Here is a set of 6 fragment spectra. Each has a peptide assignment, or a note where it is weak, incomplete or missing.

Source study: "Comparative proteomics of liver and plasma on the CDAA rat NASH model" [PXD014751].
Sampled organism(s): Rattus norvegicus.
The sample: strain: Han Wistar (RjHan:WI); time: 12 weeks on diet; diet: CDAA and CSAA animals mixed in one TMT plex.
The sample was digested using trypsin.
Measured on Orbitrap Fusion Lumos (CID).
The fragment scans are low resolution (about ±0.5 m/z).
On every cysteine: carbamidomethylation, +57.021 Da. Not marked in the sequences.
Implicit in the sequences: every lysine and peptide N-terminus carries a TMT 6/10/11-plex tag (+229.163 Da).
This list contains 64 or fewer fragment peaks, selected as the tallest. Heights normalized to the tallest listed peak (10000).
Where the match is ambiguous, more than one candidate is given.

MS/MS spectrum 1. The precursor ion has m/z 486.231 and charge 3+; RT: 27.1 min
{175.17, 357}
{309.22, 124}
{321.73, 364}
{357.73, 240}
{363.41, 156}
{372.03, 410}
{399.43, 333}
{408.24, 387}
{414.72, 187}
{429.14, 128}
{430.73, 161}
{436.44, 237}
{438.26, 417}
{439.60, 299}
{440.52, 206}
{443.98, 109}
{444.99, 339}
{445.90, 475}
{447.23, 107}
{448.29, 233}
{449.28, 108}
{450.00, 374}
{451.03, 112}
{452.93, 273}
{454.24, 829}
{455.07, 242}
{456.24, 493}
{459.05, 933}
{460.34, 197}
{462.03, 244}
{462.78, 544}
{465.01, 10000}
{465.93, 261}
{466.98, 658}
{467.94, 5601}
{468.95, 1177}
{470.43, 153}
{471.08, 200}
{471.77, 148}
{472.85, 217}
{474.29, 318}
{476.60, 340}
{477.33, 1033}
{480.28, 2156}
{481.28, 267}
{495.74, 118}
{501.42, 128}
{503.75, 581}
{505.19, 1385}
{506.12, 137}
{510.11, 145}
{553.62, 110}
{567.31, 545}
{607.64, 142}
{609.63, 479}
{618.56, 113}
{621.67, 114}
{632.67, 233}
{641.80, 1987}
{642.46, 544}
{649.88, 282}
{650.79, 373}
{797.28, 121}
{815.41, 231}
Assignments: 175.17 (y1), 448.29 (y4), 505.19 (y5), 321.73 (y6++), 438.26 (b2), 567.31 (b3), 815.41 (b5), 408.24 (b5++), 641.80 (b10++), 467.94 (b6-H2O++), 480.28 (p-H2O+++), 506.12 (y5 M+1)
Call: AHEM[Oxidation]THGASDR (almost certain, 99%)

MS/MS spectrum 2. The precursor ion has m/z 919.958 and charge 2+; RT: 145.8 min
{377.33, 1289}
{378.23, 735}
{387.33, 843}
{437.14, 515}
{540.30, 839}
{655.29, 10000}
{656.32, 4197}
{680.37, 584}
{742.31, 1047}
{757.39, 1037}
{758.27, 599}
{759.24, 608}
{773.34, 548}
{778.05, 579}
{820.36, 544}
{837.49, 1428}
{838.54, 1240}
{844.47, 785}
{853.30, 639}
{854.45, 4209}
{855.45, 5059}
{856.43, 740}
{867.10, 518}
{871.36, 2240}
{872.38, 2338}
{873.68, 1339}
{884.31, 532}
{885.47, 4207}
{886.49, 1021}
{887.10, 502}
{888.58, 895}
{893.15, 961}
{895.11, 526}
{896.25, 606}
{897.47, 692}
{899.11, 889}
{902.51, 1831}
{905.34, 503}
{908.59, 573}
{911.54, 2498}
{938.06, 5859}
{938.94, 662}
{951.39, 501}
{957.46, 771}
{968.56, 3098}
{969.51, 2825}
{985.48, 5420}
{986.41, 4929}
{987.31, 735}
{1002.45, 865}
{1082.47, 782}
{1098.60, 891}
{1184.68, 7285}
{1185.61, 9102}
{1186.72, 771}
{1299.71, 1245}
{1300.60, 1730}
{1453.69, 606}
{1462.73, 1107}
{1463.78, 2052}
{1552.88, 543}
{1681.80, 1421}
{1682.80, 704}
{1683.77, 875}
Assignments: 387.33 (y3), 757.39 (y7), 854.45 (y8), 968.56 (y9), 1184.68 (y11), 1299.71 (y12), 1462.73 (y13), 377.33 (b1), 540.30 (b2), 655.29 (b3), 742.31 (b4), 871.36 (b5), 985.48 (b6), 1082.47 (b7), 837.49 (y8-NH3), 951.39 (y9-NH3), 853.30 (b5-H2O), 957.46 (a6), 656.32 (b3 M+1), 758.27 (y7 M+1)
Call: FYDSENPPGSEVLR (almost certain, 99%)

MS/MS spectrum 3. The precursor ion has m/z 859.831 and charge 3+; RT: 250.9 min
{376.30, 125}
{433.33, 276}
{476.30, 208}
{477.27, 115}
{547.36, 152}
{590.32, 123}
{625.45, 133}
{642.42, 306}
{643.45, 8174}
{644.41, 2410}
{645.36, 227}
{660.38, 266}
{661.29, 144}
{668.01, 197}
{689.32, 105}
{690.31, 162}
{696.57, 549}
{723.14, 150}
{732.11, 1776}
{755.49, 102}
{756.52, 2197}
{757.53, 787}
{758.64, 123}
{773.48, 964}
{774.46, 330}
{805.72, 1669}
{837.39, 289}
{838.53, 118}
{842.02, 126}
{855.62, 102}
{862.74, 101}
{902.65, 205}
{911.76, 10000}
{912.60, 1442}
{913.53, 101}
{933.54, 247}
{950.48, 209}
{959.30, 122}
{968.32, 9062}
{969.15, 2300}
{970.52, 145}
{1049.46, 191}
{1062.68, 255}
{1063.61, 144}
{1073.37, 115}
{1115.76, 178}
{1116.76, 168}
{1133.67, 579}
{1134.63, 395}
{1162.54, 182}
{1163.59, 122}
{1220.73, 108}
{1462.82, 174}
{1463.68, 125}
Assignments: 660.38 (y3), 773.48 (y4), 902.65 (y5), 732.11 (b10++), 642.42 (y3-H2O), 756.52 (y4-NH3), 950.48 (b14-H2O++), 643.45 (b9-H2O++ or y3-NH3), 661.29 (y3 M+1), 757.53 (y4-NH3 M+1), 774.46 (y4 M+1)
Call: MSRLLRGIFCVIEIFHK (about even, 60%)

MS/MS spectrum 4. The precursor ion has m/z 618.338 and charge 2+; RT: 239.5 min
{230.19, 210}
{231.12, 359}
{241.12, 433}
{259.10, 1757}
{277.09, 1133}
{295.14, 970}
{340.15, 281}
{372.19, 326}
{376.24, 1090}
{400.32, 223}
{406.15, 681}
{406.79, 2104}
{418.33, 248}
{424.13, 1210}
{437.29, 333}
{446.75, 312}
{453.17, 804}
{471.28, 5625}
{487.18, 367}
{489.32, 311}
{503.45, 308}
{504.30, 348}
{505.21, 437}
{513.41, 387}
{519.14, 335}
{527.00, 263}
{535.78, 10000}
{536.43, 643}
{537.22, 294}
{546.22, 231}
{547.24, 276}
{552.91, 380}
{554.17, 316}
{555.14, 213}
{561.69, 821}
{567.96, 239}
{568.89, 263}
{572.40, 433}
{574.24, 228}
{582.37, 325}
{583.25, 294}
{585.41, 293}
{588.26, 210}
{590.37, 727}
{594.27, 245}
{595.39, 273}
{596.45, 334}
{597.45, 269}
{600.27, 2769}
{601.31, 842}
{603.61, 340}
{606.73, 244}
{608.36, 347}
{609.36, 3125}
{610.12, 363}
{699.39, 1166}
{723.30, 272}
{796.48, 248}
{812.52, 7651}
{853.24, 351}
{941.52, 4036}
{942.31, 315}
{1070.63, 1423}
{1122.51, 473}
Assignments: 295.14 (y2), 424.13 (y3), 608.36 (y5), 723.30 (y6), 400.32 (b2), 513.41 (b3), 699.39 (b5), 812.52 (b6), 941.52 (b7), 1070.63 (b8), 277.09 (y2-H2O), 406.15 (y3-H2O), 590.37 (y5-H2O), 609.36 (p-H2O++)
Call: AVLDAIEEF (almost certain, 99%)

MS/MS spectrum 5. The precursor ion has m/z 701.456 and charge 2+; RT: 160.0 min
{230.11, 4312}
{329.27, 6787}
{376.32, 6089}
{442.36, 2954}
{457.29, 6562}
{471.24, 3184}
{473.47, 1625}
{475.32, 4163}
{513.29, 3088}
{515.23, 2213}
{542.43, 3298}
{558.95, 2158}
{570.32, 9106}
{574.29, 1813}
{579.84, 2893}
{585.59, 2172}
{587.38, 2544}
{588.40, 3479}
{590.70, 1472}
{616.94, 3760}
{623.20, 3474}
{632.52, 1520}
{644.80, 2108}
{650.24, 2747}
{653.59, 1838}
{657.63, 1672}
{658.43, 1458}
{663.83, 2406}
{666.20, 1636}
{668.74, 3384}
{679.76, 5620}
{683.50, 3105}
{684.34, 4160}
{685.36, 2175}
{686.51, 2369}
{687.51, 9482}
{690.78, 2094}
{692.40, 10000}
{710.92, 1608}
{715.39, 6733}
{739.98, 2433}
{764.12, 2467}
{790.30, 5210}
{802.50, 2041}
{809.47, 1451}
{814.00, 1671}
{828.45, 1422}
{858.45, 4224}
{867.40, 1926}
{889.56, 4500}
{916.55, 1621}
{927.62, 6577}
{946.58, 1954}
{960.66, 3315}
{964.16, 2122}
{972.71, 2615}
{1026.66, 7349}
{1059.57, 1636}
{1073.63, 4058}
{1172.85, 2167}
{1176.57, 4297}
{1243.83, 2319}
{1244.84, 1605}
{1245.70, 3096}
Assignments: 376.32 (y1), 475.32 (y2), 574.29 (y3), 687.51 (y4), 802.50 (y5), 889.56 (y6), 960.66 (y7), 1073.63 (y8), 329.27 (b1), 442.36 (b2), 513.29 (b3), 715.39 (b5), 828.45 (b6), 927.62 (b7), 1026.66 (b8), 457.29 (y2-H2O), 692.40 (p-H2O++)
Call: VLASDLVVK (almost certain, 99%)

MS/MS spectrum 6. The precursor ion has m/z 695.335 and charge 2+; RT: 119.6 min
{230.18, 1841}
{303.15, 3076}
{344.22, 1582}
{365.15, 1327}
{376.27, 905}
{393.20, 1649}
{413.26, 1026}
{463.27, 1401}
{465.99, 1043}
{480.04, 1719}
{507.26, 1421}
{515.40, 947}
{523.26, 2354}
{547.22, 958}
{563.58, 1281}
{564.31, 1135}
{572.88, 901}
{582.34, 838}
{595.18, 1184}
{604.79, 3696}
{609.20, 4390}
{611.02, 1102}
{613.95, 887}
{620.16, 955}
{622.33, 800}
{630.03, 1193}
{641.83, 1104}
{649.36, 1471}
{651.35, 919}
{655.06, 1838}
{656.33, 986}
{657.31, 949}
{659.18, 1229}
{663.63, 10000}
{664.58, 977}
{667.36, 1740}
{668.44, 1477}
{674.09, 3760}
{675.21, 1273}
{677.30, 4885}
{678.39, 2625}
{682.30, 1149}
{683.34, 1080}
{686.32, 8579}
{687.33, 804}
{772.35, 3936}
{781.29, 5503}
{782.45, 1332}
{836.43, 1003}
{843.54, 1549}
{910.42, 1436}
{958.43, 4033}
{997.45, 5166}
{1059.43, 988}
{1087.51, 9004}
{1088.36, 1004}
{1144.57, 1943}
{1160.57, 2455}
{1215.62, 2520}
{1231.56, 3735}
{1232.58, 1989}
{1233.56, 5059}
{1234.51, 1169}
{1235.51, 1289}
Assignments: 303.15 (y3), 781.29 (y6), 910.42 (y7), 997.45 (y8), 393.20 (b1), 609.20 (b3), 772.35 (b4), 958.43 (b5), 1087.51 (b6), 1144.57 (b7), 1215.62 (b8), 365.15 (a1), 1059.43 (a6), 686.32 (p-H2O++), 782.45 (y6 M+1), 1088.36 (b6 M+1)
Call: YSEYWEGAR (almost certain, 99%)